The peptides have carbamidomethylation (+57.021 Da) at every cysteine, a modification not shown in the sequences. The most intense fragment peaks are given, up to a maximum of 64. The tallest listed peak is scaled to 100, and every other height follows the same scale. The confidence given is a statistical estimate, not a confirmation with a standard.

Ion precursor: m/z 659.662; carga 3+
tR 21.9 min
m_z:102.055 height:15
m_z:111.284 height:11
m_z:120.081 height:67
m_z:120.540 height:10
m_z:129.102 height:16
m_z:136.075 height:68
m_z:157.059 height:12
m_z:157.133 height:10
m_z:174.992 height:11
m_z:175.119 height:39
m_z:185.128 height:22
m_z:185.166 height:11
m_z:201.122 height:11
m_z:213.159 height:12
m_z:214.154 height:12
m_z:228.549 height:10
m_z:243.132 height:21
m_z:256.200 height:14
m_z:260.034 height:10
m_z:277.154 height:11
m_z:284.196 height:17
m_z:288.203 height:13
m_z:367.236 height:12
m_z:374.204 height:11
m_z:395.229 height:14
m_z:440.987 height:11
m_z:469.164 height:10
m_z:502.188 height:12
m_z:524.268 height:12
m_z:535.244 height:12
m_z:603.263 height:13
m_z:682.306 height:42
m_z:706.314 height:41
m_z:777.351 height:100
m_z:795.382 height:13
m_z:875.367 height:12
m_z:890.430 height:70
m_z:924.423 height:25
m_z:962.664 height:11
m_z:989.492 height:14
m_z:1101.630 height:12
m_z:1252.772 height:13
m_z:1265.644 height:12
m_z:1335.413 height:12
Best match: SDANNPLYLVLACEELR (confidence 0.99)
PTMs: only the fixed ones
Formula: C85H137N23O29S
Matched intensity: 56%
Backbone bonds with an ion: 9 of 16
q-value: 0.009
Source protein: WD40 repeat-containing protein (DDB_G0293070, Q54CB5)
Protein positions: 1197-1213
Neutral mass: 1975.964 Da
Stretches of unproven order: S1-N5, P6-L7, C13-E15
Matched peaks: {"Imm-E": 102.055, "Imm-Y": 136.075, "int(LA-CO)": 157.133, "y1": 175.119, "int(LA)": 185.128, "int(LV-CO)": 185.166, "int(LV)": 213.159, "int(EL)": 243.132, "int(LY)": 277.154, "int(VLA)": 284.196, "y2": 288.203, "int(PLY)": 374.204, "b5": 502.188, "y5": 706.314, "y6": 777.351, "b8": 875.367, "y7": 890.430, "y8": 989.492, "y10": 1265.644}

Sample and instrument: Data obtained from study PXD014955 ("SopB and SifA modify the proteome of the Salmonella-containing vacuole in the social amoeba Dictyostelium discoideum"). Species listed for the study: Dictyostelium discoideum and Salmonella enterica subsp. enterica serovar Typhimurium str. 14028S. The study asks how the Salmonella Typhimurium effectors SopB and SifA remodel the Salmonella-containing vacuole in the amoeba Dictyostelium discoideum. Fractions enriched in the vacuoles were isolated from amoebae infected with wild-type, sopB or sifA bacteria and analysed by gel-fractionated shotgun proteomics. Sample details: fraction: gel slice 2. Protease for the digest: trypsin. The peptide ions were fragmented by HCD; the mass spectrometer was Q Exactive.